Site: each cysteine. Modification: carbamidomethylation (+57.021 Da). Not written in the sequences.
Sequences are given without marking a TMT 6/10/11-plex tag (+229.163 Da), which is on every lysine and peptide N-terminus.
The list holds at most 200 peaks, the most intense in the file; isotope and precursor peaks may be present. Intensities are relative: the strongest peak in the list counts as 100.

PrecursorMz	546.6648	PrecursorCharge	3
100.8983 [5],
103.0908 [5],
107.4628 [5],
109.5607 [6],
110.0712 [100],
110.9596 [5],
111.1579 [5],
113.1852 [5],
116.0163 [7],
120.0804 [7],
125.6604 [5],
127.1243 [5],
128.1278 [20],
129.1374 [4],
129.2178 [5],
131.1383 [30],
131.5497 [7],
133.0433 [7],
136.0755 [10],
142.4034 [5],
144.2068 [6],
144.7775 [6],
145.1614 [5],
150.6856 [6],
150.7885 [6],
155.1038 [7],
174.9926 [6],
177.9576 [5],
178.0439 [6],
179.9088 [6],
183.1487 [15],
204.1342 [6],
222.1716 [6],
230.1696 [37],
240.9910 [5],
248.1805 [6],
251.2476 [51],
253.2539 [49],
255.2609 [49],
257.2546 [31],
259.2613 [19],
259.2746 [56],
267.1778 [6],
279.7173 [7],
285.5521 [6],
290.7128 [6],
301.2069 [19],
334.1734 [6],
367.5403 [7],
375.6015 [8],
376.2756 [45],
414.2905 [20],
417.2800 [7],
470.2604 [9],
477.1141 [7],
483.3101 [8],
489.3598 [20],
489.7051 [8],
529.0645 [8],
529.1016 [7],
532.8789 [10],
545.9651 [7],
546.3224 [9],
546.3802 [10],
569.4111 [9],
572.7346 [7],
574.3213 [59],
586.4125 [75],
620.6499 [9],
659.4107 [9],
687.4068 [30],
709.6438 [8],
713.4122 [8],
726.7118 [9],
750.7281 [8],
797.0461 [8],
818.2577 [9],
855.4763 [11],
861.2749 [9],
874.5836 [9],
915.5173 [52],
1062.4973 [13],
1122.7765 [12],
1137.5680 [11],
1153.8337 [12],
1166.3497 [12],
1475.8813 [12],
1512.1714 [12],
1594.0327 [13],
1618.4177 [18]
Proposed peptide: AICILDHPIK (high)
Mods: only the fixed ones
Calculated mass: 1636.9740 Da
Precursor error: -0.9 ppm
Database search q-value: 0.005
Source protein: Rab GDP dissociation inhibitor (MGAL_10B006587, A0A8B6BG90)
Protein positions: 299-308
Residues whose order the peaks leave open: L5-D6
Ion assignments:
m/z 110.07: imm H
m/z 586.41: y3
m/z 574.32: b3
m/z 915.52: b6
m/z 376.28: y1
m/z 230.17: whole tag
m/z 687.41: b4
m/z 131.14: tag reporter
m/z 489.36: y2
m/z 128.13: tag reporter
m/z 414.29: b2
m/z 301.21: b1
m/z 659.41: a4
m/z 133.04: imm C(cam)
m/z 127.12: tag reporter
m/z 129.14: tag reporter

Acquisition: Organism of origin: Mytilus galloprovincialis. Experimental condition: run type: fraction series; material: hemocytes; tmt mix: 5 control and 5 Vibrio splendidus infected pools; fraction: high pH fraction 7. Enzymatic digestion was performed using trypsin. The mass spectrometer used for acquisition was LTQ Orbitrap Elite.